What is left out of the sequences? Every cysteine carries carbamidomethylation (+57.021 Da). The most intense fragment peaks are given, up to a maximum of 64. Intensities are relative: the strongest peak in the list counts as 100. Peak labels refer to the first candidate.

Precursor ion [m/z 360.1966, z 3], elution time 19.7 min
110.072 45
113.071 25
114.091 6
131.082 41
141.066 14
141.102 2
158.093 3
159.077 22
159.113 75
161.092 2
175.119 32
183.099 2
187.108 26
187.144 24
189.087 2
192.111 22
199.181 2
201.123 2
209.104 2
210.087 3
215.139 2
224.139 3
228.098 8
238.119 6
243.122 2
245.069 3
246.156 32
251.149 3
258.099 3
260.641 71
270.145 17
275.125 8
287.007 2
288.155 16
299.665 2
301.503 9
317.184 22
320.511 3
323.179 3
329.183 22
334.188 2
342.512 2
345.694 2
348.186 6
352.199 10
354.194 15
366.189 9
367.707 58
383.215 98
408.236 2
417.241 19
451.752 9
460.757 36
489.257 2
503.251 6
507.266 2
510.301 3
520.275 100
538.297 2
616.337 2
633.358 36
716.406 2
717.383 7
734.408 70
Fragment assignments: 175.119 -> y1, 246.156 -> y2, 383.215 -> y3, 192.111 -> y3++, 520.275 -> y4, 260.641 -> y4++, 633.358 -> y5, 317.184 -> y5++, 734.408 -> y6, 367.707 -> y6++, 417.241 -> y7++, 460.757 -> y8++, 159.077 -> b2, 158.093 -> y1-NH3, 366.189 -> y3-NH3, 503.251 -> y4-NH3, 616.337 -> y5-NH3, 717.383 -> y6-NH3, 408.236 -> y7-H2O++, 451.752 -> y8-H2O++, 141.066 -> b2-H2O, 228.098 -> b3-H2O, 131.082 -> a2, 354.194 -> precursor-H2O+++, 159.113 -> internal-SV-CO, 161.092 -> internal-TS-CO, 187.108 -> internal-SV, 187.144 -> internal-TL-CO, 189.087 -> internal-TS, 201.123 -> internal-VT, 209.104 -> internal-HA, 215.139 -> internal-TL, 251.149 -> internal-LH, 270.145 -> internal-TSV-H2O, 275.125 -> internal-HH, 288.155 -> internal-TSV, 334.188 -> internal-TLH-H2O, 352.199 -> internal-TLH, 489.257 -> internal-TLHH, 110.072 -> H immonium
Candidates, best first: {"GTSVTLHHAR": 0.99}
PTMs: none; Chemical formula: C45H75N17O14; Precursor error: +0.0 ppm; Protein match: Surfactant-associated protein 2 (SFTA2, Q6UW10); Residues: 60-69

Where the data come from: Source organism: Homo sapiens. Method used for fragmentation: HCD.